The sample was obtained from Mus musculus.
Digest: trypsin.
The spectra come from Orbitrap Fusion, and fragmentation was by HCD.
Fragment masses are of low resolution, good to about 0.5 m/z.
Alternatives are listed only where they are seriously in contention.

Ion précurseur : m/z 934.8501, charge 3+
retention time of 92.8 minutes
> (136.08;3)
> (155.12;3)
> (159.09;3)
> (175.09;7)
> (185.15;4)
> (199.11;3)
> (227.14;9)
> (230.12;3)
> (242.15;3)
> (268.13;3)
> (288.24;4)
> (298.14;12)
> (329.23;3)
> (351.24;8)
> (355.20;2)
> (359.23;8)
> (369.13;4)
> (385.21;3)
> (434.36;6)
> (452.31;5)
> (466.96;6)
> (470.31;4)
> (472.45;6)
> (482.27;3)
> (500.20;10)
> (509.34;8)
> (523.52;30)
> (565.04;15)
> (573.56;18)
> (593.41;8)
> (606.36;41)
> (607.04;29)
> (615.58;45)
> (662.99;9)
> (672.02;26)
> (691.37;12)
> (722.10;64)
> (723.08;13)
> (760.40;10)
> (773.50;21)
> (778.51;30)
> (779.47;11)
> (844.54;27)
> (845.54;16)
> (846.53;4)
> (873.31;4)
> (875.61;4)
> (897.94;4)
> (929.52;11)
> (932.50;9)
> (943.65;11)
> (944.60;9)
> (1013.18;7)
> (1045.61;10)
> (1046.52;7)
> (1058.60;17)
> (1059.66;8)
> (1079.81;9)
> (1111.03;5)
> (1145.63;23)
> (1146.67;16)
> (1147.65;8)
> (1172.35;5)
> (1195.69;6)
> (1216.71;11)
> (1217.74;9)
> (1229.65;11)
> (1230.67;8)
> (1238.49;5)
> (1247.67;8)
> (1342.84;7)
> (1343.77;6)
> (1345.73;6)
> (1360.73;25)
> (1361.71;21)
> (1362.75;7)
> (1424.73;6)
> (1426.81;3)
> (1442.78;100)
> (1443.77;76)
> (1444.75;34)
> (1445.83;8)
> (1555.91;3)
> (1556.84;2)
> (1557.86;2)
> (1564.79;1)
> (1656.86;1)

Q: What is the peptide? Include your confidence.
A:
#1 GLAHQLASPGLTTLPEASDVASITLALR, high

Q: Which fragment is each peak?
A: y1 +R at 175.09; y2 +L at 288.24; y3 +A at 359.23; y7 at 773.50; y8 +A at 844.54; y9 +V at 943.65; y10 +D at 1058.60; y11 +S at 1145.63; y12 +A at 1216.71; y13 +E at 1345.73; y14 +P at 1442.78; y14^2+ at 722.10; y15 +L at 1555.91; y16 +T at 1656.86; y20^2+ at 1013.18; b3 +GLA at 242.15; b7 at 691.37; b9 +SP at 875.61; b10 +G at 932.50; b10^2+ at 466.96; b11 +L at 1045.61; b11^2+ at 523.52; b13 +TT at 1247.67; b14 +L at 1360.73; b8-H2O at 760.40; b13-H2O at 1229.65; b13-H2O^2+ at 615.58; b14-H2O at 1342.84; b14-H2O^2+ at 672.02; a4 at 351.24; y11^2+ or y5 at 573.56; y15^2+ or b8 at 778.51; y8 isotope at 845.54; b11 isotope at 1046.52; y10 isotope at 1059.66; y12 isotope at 1217.74; b14 isotope at 1361.71; y14 isotope at 1443.77; y15 isotope at 1556.84

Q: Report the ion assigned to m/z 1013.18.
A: Ion y20^2+ is the peak at m/z 1013.18: the last 20 residues (PGLTTLPEASDVASITLALR), charge 2+.